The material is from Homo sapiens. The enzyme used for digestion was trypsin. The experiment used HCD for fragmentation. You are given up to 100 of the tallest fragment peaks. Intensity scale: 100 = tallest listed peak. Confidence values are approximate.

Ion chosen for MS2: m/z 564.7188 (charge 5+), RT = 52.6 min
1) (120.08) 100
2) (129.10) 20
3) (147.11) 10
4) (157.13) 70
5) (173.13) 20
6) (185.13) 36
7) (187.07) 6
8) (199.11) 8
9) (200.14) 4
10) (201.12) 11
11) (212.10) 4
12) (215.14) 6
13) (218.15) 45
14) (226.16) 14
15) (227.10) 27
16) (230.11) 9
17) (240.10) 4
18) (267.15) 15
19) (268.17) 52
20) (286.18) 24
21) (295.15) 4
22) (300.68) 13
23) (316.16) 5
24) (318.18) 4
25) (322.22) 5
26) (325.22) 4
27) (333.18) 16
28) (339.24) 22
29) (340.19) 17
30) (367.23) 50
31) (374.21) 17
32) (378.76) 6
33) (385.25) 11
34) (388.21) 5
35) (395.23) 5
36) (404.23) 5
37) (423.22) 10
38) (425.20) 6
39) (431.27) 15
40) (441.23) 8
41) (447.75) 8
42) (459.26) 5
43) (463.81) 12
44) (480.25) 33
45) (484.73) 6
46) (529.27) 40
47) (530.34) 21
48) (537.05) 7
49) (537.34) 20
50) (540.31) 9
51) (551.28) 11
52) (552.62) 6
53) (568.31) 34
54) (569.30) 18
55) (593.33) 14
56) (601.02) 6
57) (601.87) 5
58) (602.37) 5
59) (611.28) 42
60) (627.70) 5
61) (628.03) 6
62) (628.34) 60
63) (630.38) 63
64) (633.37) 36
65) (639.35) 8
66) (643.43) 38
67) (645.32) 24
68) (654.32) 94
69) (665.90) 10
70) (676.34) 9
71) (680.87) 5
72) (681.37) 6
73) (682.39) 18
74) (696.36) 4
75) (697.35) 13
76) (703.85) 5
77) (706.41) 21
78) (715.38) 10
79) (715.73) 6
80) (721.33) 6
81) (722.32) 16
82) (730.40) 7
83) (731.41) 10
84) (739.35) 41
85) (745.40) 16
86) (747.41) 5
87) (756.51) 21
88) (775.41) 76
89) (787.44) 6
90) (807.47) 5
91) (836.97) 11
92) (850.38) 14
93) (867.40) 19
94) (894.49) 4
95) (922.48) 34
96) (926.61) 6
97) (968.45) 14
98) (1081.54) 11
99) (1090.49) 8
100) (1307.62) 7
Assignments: 147.11 y1 +K, 431.27 y3 +QR, 530.34 y4 +V, 643.43 y5 +L, 322.22 y5 2+, 756.51 y6 +I, 378.76 y6 2+, 926.61 y8 +GL, 463.81 y8 2+, 537.34 y9 2+ +F, 601.87 y10 2+ +E, 630.38 y11 2+ +G, 665.90 y12 2+ +A, 787.44 y14 2+ +NE, 836.97 y15 2+ +V, 601.02 y16 3+ +K, 633.37 y17 3+ +P, 682.39 y18 3+ +F, 731.41 y19 3+ +F, 201.12 b2 +SL, 529.27 b5 +RGD, 628.34 b6 +V, 775.41 b7 +F, 388.21 b7 2+, 922.48 b8 +F, 680.87 b12 2+, 745.40 b13 2+ +E, 129.10 y1-H2O, 173.13 a2, 747.41 a7, 894.49 a8, 318.18 FGL internal, 325.22 PKV internal, 568.31 PKVNE internal, 639.35 PKVNEA internal, 120.08 imm(F), 602.37 y10 2+ isotope, 681.37 b12 2+ isotope
Likeliest peptide: SLRGDVFFPKVNEAGEFGLILVQRK
Confidence: 0.99
Modified residues: none; Molecular formula: C130H207N35O35; Mass error: +2.9 ppm; Cleavages seen: 19 of 24; Protein match: Epidermal growth factor-like protein 6 (EGFL6, Q8IUX8); Location: 361-385; Protein's organism: Homo sapiens